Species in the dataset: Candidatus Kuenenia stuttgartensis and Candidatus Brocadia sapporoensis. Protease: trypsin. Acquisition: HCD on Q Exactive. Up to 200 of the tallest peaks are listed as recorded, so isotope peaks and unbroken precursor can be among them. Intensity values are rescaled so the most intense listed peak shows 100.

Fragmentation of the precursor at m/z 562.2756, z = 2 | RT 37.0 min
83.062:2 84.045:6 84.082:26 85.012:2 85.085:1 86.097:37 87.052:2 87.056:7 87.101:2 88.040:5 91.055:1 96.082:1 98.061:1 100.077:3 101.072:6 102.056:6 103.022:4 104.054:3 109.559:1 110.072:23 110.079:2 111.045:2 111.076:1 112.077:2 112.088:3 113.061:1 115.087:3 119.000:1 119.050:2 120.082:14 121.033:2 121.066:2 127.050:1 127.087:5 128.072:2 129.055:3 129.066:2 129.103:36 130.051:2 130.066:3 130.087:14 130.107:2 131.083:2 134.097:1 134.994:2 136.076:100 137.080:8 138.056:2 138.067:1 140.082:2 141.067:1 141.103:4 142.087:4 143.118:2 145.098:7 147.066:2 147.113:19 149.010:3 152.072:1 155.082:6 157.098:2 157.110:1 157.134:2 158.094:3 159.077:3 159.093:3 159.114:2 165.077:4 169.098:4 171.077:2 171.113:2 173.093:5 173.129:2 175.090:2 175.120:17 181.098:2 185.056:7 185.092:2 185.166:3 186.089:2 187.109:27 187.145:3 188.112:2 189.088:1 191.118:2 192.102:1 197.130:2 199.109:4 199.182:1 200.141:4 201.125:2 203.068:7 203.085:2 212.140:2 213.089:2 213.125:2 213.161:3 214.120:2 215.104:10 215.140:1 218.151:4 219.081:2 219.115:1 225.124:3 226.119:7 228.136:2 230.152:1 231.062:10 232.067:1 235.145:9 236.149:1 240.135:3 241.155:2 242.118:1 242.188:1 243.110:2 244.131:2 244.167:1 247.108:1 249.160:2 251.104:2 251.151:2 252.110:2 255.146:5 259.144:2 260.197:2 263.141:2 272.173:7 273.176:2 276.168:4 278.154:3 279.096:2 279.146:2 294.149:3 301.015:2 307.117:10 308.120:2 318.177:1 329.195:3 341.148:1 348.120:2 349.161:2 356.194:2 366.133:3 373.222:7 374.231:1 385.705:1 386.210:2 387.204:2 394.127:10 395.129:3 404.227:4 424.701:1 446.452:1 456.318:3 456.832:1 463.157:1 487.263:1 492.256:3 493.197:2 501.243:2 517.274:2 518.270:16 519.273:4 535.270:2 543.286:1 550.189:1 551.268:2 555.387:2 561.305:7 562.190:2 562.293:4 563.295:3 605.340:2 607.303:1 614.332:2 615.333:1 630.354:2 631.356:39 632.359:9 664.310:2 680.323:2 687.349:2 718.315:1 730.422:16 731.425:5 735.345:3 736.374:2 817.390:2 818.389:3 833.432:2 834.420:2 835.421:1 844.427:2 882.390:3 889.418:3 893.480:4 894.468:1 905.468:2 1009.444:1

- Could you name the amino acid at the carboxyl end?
  Arginine, symbol R.

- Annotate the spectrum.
  m/z 175.120: y(1)
m/z 276.168: y(2)
m/z 404.227: y(3)
m/z 518.270: y(4)
m/z 631.356: y(5)
m/z 730.422: y(6)
m/z 893.480: y(7)
m/z 231.062: b(2)
m/z 394.127: b(3)
m/z 493.197: b(4)
m/z 157.110: y(1)-H2O
m/z 158.094: y(1)-NH3
m/z 259.144: y(2)-NH3
m/z 387.204: y(3)-NH3
m/z 501.243: y(4)-NH3
m/z 614.332: y(5)-NH3
m/z 88.040: a(1)
m/z 203.068: a(2)
m/z 366.133: a(3)
m/z 356.194: internal LNQ
m/z 84.045: imm Q-NH3
m/z 86.097: imm L/I
m/z 87.056: imm N
m/z 101.072: imm Q
m/z 112.088: imm R-NH3
m/z 136.076: imm Y
m/z 87.101: imm L/I iso1
m/z 137.080: imm Y iso1
m/z 232.067: b(2) iso1
m/z 395.129: b(3) iso1
m/z 519.273: y(4) iso1
m/z 615.333: y(5)-NH3 iso1
m/z 632.359: y(5) iso1
m/z 731.425: y(6) iso1

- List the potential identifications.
  DDYVLNQTR
Estimated confidence: almost certain, 99%
Other possibilities: nothing close

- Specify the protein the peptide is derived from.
  Putative outer membrane protein (OMP) (KSMBR1_1628, Q1PZX1, Kuenenia stuttgartiensis), residues 167 to 175; the same sequence is also encoded elsewhere (other genes: 2).